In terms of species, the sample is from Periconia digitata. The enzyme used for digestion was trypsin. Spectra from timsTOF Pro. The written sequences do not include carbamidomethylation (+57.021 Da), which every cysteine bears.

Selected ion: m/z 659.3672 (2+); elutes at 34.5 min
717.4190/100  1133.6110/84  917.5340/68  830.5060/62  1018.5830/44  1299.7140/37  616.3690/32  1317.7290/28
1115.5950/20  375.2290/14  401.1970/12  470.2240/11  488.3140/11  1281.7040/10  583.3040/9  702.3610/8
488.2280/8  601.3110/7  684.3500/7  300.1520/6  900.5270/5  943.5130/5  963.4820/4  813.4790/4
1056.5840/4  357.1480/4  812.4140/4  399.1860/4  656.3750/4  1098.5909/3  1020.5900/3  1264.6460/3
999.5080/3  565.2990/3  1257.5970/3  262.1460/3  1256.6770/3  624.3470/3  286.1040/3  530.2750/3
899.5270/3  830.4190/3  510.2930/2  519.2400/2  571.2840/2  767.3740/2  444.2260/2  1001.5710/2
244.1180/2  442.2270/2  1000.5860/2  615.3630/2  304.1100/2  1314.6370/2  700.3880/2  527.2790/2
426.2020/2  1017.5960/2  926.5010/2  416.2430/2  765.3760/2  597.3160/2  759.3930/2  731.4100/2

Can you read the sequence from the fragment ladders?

In neutral form, the 2+ precursor at m/z 659.3672 has a mass of 1316.720 Da.

Beginning at water plus a proton (19.018), read the y ions from the C-terminus:
y2 262.1460: +243.1282 = a gap that may be D + K, or R + S (this step gives no order)
y3 375.2290: +113.0830 = L/I
y4 488.3140: +113.0850 = L/I
y5 616.3690: +128.0550 = Q
y6 717.4190: +101.0500 = T
y7 830.5060: +113.0870 = L/I
y8 917.5340: +87.0280 = S
y9 1018.5830: +101.0490 = T
y10 1133.6110: +115.0280 = D
The whole peptide (MH+) lies 184.12 above the last y ion, matching a gap that may be A + L/I (this step gives no order)

b series, reading in from the N-terminus, initial value a proton (1.007):
b? 300.1520: +299.1447 = a gap that may be L/I + W (this step gives no order)
b? 401.1970: +101.0450 = T
b? 488.2280: +87.0310 = S
b? 601.3110: +113.0830 = L/I
b? 702.3610: +101.0500 = T
b? 830.4190: +128.0580 = Q
b? 943.5130: +113.0940 = L/I
b? 1056.5840: +113.0710 = L/I
Difference between MH+ less water and the last b ion: 243.13 = a gap that may be D + K, or R + S (this step gives no order)

So far the sequence reads [184.12 Da]DTSLTQLL[243.1282 Da], with masses in place of the unread parts. Mass does not tell L from I, so L stands for either.

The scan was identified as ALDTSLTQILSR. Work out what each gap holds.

AL weighs 184.121, for the gap of 184.12.
SR weighs 243.133, for the gap of 243.1282.
Total: 1316.730 Da calculated, 1316.720 Da from the precursor.

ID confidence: almost certain
Fragment ions:
717.4190: y6
1133.6110: y10
917.5340: y8
830.5060: y7
1018.5830: y9
616.3690: y5
1317.7290: precursor
1115.5950: y10-H2O
375.2290: y3
401.1970: b4
470.2240: b5-H2O
488.3140: y4
583.3040: b6-H2O
702.3610: b7
488.2280: b5
601.3110: b6
684.3500: b7-H2O
300.1520: b3
900.5270: y8-NH3
943.5130: b9
813.4790: y7-NH3
1056.5840: b10
812.4140: b8-H2O
262.1460: y2
899.5270: y8-H2O
830.4190: b8
1001.5710: y9-NH3
1000.5860: y9-H2O
304.1100: int. DTS
700.3880: y6-NH3
926.5010: b9-NH3